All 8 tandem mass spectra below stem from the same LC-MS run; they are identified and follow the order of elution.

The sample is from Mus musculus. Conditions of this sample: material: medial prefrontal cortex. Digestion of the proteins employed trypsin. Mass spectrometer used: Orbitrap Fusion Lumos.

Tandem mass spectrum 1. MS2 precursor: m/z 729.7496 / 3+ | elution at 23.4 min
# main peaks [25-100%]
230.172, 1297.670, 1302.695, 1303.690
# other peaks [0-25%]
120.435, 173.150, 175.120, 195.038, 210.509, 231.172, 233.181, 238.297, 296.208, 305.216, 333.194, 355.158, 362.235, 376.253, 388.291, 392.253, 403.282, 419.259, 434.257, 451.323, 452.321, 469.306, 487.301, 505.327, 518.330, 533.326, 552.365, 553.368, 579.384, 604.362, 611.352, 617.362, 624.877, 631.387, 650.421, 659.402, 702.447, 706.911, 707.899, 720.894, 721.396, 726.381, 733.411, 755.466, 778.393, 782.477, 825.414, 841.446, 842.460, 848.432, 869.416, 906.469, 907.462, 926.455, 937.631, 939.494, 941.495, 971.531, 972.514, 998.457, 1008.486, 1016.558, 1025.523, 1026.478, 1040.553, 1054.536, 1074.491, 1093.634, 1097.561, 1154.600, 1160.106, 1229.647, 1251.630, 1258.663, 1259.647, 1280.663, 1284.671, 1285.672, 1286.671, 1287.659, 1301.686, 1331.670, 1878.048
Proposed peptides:
#1 [TMTpro]-AK[TMTpro]EPVDC[Carbamidomethyl]EAQK[TMTpro], probability 90%
Chemical formula: C76[13C]21H162N18[15N]6O29S | Explained intensity: 10% | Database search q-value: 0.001 | From protein: Calsyntenin-3 (Clstn3, Q99JH7)
Fragment matches:
305.22  intact tag
376.25  b1
451.32  y1
469.31  b3^2
579.38  y2
624.88  b6^2
650.42  y3
939.49  y5
1054.54  y6

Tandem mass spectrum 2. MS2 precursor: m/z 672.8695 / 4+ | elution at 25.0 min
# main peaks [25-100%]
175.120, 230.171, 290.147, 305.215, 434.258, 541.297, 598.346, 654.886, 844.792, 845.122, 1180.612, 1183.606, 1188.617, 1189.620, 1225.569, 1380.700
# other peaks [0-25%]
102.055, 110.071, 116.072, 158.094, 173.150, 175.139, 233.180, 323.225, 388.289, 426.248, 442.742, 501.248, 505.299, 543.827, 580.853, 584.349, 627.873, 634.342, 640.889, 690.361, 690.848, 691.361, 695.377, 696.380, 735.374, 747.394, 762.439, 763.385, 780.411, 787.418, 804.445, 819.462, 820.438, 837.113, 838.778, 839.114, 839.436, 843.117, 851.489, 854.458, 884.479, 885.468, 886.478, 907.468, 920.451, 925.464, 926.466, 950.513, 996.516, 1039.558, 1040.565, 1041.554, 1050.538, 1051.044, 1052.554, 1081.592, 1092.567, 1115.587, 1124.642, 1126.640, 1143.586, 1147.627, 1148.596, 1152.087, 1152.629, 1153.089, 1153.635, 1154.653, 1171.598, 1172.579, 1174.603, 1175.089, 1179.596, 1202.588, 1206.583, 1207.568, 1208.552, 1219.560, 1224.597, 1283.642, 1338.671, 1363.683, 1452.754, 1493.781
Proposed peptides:
#1 [TMTpro]-EAEEK[TMTpro]LPSDTEK[TMTpro]EDR, probability 99%
Chemical formula: C96[13C]21H193N23[15N]6O41 | Explained intensity: 37% | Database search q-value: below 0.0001 | From protein: Reticulon-4 (Rtn4, Q99P72)
Fragment matches:
102.06  imm. E
158.09  y1-NH3
175.12  y1
290.15  y2
305.22  intact tag
426.25  y4^2
434.26  b1
505.30  b2
541.30  y6^2
598.35  b5^2
634.34  b3
654.89  b6^2
690.85  y9^2
747.39  y10^2
762.44  int AEEK[TMTpro]
763.39  b4
804.45  b9^2
838.78  b14^3
839.11  b14^3 isotope
851.49  y4
1081.59  y6
1126.64  b12-H2O^2
1179.60  y7-NH3
1283.64  y8
1363.68  y9-NH3
1380.70  y9
1493.78  y10

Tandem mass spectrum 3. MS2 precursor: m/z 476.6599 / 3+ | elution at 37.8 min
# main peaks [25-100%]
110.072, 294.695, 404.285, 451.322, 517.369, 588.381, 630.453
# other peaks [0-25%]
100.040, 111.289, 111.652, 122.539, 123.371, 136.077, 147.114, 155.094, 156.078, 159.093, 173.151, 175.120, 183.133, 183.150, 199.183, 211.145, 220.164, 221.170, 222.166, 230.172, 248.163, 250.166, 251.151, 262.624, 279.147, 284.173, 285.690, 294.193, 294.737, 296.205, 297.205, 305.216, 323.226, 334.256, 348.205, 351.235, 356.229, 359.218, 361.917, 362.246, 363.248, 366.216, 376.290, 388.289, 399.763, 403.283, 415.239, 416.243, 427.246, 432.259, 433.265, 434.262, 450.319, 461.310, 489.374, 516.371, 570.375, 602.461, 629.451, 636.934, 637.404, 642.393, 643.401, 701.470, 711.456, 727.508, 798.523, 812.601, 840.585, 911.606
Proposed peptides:
#1 [TMTpro]-VLLPLHK[TMTpro], probability 99%
Chemical formula: C56[13C]14H120N12[15N]4O14 | Explained intensity: 80% | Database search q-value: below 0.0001
Fragment matches:
110.07  imm. H
183.15  int LP-CO
211.15  int LP
251.15  int LH
294.70  y2^2
305.22  intact tag
348.21  int PLH
351.24  y3^2
376.29  a1
399.76  y4^2
404.29  b1
451.32  y1
489.37  a2
517.37  b2
570.38  y2-H2O
588.38  y2
602.46  a3
630.45  b3
701.47  y3
727.51  b4
798.52  y4
812.60  a5
840.59  b5
911.61  y5

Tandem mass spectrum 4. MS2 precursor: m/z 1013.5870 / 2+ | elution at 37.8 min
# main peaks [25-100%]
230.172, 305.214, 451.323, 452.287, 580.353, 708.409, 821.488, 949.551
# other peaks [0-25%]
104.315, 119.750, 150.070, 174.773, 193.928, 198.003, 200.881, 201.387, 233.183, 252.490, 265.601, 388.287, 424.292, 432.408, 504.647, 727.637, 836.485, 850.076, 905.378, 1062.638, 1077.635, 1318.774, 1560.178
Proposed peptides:
#1 [TMTpro]-FQQLQLQQQEK[TMTpro], probability 99%
Chemical formula: C78[13C]14H150N20[15N]4O26 | Explained intensity: 58% | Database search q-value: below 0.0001 | From protein: Microtubule-actin cross-linking factor 1, isoforms 1/2/3/4 (Macf1, Q9QXZ0)
Fragment matches:
424.29  a1
451.32  y1
452.29  b1
580.35  b2
708.41  b3
821.49  b4
836.49  y4
949.55  b5
1062.64  b6
1077.64  y6
1318.77  y8

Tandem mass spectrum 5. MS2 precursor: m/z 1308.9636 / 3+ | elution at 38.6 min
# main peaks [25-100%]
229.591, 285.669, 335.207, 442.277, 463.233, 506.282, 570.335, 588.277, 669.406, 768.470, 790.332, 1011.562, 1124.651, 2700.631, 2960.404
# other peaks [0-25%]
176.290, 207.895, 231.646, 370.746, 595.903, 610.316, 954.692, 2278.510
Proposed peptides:
#1 [TMTpro]-HQVVQDLPPANTFVGTGDTTSTGSEQYSDYSYR, probability 90%
Chemical formula: C164[13C]7H255N43[15N]2O61 | Explained intensity: 66% | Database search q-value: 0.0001 | From protein: Protocadherin 1 (Pcdh1, F7BJK1)
Fragment matches:
285.67  b2^2
335.21  b3^2
442.28  b1
506.28  b6^2
570.34  b2
588.28  y4
669.41  b3
768.47  b4
790.33  y6
1011.56  b6
1124.65  b7

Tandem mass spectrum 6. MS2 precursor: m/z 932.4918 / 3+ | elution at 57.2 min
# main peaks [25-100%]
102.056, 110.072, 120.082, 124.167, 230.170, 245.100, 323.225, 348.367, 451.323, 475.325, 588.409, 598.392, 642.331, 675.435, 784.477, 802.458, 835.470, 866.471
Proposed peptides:
#1 [TMTpro]-GILSC[Carbamidomethyl]EASAVPM[Oxidation]AEFQWFK[TMTpro], probability 90%
Chemical formula: C115[13C]14H197N25[15N]4O35S2 | Explained intensity: 63% | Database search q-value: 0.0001 | From protein: Opioid binding protein/cell adhesion molecule-like (Opcml, G5E8G3)
Fragment matches:
102.06  imm. E
120.08  imm. F
451.32  y1
475.33  b2
588.41  b3
598.39  y2
675.44  b4
784.48  y3
835.47  b5

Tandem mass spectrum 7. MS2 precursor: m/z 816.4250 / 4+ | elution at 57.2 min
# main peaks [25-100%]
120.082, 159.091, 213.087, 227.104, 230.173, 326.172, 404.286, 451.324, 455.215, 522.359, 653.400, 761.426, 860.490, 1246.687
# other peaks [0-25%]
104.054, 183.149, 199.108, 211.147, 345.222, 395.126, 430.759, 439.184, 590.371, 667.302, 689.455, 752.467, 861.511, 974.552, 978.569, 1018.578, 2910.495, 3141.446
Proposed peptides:
#1 [TMTpro]-VWGNVGTVEWADPIEDPDPEVMAK[TMTpro], probability 90%
Chemical formula: C135[13C]14H226N30[15N]4O45S | Explained intensity: 81% | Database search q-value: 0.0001 | From protein: Heterogeneous nuclear ribonucleoprotein Q (Syncrip, Q7TMK9)
Fragment matches:
104.05  imm. M
159.09  imm. W
183.15  int PI-CO
199.11  int PE-CO
211.15  int PI
213.09  int DP
227.10  int PE
326.17  int DPI
404.29  b1
439.18  int PDPE
451.32  y1
455.22  int DPIE
522.36  y2
590.37  b2
653.40  y3
667.30  int PIEDPD
752.47  y4
761.43  b4
860.49  b5
978.57  y6
1018.58  b7
1246.69  b9

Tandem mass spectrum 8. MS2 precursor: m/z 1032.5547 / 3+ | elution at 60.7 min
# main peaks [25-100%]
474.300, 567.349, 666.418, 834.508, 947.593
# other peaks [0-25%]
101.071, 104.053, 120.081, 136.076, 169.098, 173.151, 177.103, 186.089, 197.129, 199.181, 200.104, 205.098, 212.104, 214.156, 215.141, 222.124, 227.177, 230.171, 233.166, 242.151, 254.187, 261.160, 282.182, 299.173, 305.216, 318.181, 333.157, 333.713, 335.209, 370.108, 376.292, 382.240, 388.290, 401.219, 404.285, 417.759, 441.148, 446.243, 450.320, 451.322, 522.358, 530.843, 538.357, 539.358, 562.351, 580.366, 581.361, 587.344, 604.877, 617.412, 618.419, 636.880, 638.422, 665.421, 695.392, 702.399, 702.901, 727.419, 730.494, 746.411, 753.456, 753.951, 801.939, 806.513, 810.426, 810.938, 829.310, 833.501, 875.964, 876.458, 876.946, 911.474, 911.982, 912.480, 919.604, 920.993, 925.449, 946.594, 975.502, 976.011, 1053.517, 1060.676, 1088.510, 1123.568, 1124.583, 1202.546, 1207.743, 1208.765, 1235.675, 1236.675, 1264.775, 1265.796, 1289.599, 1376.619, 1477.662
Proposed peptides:
#1 [TMTpro]-VYVPALIFGQLLTSSNYDDDEK[TMTpro], probability 99%
Chemical formula: C129[13C]14H221N27[15N]4O44 | Explained intensity: 69% | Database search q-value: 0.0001 | From protein: DNA topoisomerase 2-beta (Top2b, Q64511)
Fragment matches:
101.07  imm. Q
120.08  imm. F
136.08  imm. Y
169.10  int PA
177.10  int FG-CO
186.09  int GQ
197.13  int VP
199.18  int LI-CO
205.10  int FG
214.16  int QL-CO
215.14  int LT
227.18  int LI
233.17  int IF-CO
242.15  int QL
261.16  int IF
282.18  int PAL
299.17  int GQL
305.22  intact tag
318.18  int IFG
333.16  int FGQ
376.29  a1
404.29  b1
446.24  int IFGQ
451.32  y1
539.36  a2
562.35  y2-H2O
567.35  b2
580.37  y2
638.42  a3
666.42  b3
695.39  y3
806.51  a5
810.43  y4
834.51  b5
925.45  y5
947.59  b6
1060.68  b7
1088.51  y6
1202.55  y7
1207.74  b8
1264.78  b9
1289.60  y8
1376.62  y9
1477.66  y10